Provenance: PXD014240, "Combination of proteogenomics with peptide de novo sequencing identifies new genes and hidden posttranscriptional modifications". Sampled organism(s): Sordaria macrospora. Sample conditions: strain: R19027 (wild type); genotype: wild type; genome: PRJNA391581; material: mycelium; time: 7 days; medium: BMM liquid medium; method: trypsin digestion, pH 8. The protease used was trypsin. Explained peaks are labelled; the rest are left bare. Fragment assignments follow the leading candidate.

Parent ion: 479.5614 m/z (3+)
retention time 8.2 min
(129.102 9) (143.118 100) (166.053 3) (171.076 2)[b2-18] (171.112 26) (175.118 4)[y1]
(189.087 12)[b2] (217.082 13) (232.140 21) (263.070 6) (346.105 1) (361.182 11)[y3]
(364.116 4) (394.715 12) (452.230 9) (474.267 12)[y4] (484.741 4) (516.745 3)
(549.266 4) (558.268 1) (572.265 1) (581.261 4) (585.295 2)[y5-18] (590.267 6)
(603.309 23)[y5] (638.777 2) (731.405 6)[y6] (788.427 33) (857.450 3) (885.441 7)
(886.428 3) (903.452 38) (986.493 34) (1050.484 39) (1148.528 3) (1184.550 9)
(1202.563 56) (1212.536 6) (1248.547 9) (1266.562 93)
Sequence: TSVEEC[Carbamidomethyl]KEIGER
P(correct): 0.90
Competing matches: nothing close
Modified residues: carbamidomethylation on C6
Precursor mass error: +0.7 ppm
Share of listed intensity explained: 11%
Cleavages seen: 6 of 11
Protein match: Uncharacterized protein (SMACR_01553, A0A8S9A366)
Taxon: Sordaria macrospora
Stretches of unproven order: T1-S2, V3-C6, G10-E11